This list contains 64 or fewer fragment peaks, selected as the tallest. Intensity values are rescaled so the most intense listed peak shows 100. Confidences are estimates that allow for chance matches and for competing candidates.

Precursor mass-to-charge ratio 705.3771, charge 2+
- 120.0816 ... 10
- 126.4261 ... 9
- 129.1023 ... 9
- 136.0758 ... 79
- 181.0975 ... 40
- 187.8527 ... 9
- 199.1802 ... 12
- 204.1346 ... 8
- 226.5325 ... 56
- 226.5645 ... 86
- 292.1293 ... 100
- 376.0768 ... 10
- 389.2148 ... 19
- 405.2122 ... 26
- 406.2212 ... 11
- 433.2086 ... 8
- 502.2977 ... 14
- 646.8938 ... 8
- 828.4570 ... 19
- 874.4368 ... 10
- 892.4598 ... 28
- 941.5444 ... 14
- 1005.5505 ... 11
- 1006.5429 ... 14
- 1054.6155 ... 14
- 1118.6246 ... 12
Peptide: YQLIAATM(+15.99)LGQGK
Chance of being right: 0.99
Alternative assignments: nothing close
Modified residues: oxidation on M8 | Molecular formula: C62H104N16O19S | Theoretical neutral mass: 1408.7384 Da | Precursor error: +0.9 ppm | Share of listed intensity explained: 55% | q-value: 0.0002
Peak assignments: [(204.1346, "y2"), (389.2148, "y4"), (502.2977, "y5"), (892.4598, "y9"), (1005.5505, "y10"), (1118.6246, "y11"), (292.1293, "b2"), (405.2122, "b3"), (129.1023, "y1-H2O"), (828.4570, "y9-CH4SO"), (941.5444, "y10-CH4SO"), (433.2086, "int. ATM(+15.99)L"), (136.0758, "Y immonium")]

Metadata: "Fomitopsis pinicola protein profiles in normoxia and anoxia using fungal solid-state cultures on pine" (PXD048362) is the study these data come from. Derived from Fomitopsis pinicola. Cleaved with trypsin. Mass spectrometer: Orbitrap Exploris 480.